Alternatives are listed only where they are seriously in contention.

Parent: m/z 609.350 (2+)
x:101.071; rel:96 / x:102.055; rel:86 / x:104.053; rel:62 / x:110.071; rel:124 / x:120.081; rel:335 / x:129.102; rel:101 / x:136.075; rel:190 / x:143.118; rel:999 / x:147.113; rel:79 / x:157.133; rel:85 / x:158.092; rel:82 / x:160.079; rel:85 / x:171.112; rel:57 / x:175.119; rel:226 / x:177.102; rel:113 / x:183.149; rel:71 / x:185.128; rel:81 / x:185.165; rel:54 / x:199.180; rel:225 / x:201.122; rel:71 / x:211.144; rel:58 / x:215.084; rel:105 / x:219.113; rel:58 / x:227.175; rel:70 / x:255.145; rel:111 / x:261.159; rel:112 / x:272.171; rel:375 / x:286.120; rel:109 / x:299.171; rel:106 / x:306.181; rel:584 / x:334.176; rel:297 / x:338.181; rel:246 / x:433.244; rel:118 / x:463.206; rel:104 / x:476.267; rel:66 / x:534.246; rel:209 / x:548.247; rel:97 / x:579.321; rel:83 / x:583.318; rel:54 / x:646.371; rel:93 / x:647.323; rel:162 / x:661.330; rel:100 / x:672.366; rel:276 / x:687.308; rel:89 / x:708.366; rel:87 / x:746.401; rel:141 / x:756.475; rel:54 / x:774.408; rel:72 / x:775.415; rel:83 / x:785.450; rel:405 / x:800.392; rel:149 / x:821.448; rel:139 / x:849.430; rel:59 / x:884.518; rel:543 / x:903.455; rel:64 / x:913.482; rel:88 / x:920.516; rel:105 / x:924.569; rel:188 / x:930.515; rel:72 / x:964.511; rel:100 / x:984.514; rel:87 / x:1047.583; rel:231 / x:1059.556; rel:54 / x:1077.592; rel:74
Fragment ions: 102.06 (imm. E); 136.08 (imm. Y); 143.12 (a1); 157.13 (LA-CO internal); 158.09 (y1-NH3); 171.11 (b1); 175.12 (y1); 185.13 (LA internal); 201.12 (IS internal); 255.15 (y2-NH3); 272.17 (y2); 306.18 (a2); 334.18 (b2); 433.24 (b3); 672.37 (y6); 785.45 (y7); 884.52 (y8); 1047.58 (y9)
Possible sequences:
- (cam)-IYVISLAEPR | fairly high
Formula: C56H92N14O16; Theoretical neutral mass: 1216.6816 Da; Explained intensity: 50%; Bond coverage: 6 of 9; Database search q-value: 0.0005; Protein: Aspartate--tRNA ligase, cytoplasmic (Dars1, Q922B2); Position in protein: 142-151; Taxon: Mus musculus; Neutral mass: 1216.685 Da; Order not shown by the fragments: S5-E8

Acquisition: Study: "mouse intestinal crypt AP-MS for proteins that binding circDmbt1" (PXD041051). Species sampled: Mus musculus. Conditions of this sample: material: intestinal crypt protein extract; treatment: circDmbt1 RNA probe pull-down; extract: biotin RNA probe pull-down eluate. Proteins were digested with trypsin. Mass spectrometer Q Exactive, fragmentation HCD.